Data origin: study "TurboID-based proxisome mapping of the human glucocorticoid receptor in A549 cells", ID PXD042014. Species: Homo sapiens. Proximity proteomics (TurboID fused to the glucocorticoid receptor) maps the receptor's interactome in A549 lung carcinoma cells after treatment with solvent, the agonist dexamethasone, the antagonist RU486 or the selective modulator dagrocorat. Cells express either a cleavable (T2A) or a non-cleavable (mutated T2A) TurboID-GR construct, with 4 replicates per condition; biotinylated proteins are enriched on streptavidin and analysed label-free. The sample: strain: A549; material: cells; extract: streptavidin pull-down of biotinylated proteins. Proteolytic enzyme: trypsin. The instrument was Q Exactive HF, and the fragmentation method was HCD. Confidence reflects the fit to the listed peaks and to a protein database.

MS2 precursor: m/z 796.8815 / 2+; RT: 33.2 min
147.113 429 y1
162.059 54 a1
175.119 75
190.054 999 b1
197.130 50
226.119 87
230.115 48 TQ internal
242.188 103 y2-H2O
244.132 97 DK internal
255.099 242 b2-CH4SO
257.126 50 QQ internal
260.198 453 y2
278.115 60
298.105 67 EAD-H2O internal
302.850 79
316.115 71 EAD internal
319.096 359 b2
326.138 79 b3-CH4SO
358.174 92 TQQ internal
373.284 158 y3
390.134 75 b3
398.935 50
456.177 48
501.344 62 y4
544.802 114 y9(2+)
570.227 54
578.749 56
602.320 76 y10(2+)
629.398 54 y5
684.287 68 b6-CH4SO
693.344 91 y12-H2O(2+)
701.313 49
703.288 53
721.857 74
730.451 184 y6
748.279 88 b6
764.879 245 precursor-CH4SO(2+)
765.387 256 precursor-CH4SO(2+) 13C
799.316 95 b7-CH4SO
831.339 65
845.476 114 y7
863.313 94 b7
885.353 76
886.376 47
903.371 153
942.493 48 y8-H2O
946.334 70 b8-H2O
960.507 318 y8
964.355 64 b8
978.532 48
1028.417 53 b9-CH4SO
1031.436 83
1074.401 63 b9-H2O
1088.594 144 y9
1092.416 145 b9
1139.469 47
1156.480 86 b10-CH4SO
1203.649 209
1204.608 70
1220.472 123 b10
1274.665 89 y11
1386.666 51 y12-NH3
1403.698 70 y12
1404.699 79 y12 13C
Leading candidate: [Acetyl]-M[Oxidation]EADKDDTQQILK - 0.99
Calculated monoisotopic mass: 1591.7400 Da; Error: +5.3 ppm; Cleavages seen: 12 of 12; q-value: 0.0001; Protein: N-myc-interactor (NMI, Q13287); Location: 1-13; Taxon: Homo sapiens; Neutral mass: 1591.748 Da; Order not fixed by the main ion series: none